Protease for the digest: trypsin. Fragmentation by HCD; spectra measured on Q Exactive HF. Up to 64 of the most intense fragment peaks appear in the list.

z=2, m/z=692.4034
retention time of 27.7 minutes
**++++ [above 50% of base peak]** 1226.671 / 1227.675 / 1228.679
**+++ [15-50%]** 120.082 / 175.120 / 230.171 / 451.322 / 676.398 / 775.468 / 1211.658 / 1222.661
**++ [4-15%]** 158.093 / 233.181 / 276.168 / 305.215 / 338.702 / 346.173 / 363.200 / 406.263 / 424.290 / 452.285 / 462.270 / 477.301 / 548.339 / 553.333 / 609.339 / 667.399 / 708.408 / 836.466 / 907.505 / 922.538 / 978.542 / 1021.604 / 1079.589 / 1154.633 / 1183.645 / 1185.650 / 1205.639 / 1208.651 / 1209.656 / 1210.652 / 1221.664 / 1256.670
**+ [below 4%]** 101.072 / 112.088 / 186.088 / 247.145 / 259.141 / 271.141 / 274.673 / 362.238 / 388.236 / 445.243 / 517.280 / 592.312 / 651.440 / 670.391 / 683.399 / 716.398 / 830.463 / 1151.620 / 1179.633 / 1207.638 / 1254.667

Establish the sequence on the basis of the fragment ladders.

The precursor is at m/z 692.4034, its charge is 2+, and its neutral mass is 1382.792 Da.

y ladder, starting at 19.018 for water plus a proton, read from the C-terminus:
y1 175.120: +156.102 = R
y2 276.168: +101.048 = T
y3 363.200: +87.032 = S
y4 462.270: +99.070 = V
y5 609.339: +147.069 = F
y6 708.408: +99.069 = V
y7 836.466: +128.058 = Q
y8 907.505: +71.039 = A
y9 978.542: +71.037 = A
From the final y ion to the full peptide (MH+): 405.26 = T with the terminal +304.21

From a start of one proton (1.007), the b ions read from the N-terminal end:
b1 406.263: +405.256 = T with the terminal +304.21
b2 477.301: +71.038 = A
b3 548.339: +71.038 = A
b4 676.398: +128.059 = Q
b5 775.468: +99.070 = V
b6 922.538: +147.070 = F
b7 1021.604: +99.066 = V
From the final b ion to the whole peptide (MH+ minus water): 344.18 = unidentified residues

The spectrum matches [TMTpro]-TAAQVFVSTR, whose calculated mass is 1382.784 Da.

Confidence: 99%
Peak annotations: 101.072 (Q immonium), 112.088 (R-17 immonium), 120.082 (F immonium), 158.093 (y1-17), 175.120 (y1), 259.141 (y2-17), 271.141 (int AAQ), 276.168 (y2), 305.215 (intact tag), 346.173 (y3-17), 363.200 (y3), 406.263 (b1), 445.243 (y4-17), 462.270 (y4), 477.301 (b2), 548.339 (b3), 592.312 (y5-17), 609.339 (y5), 676.398 (b4), 683.399 (prec-18^2), 708.408 (y6), 775.468 (b5), 836.466 (y7), 907.505 (y8), 922.538 (b6), 978.542 (y9), 1021.604 (b7)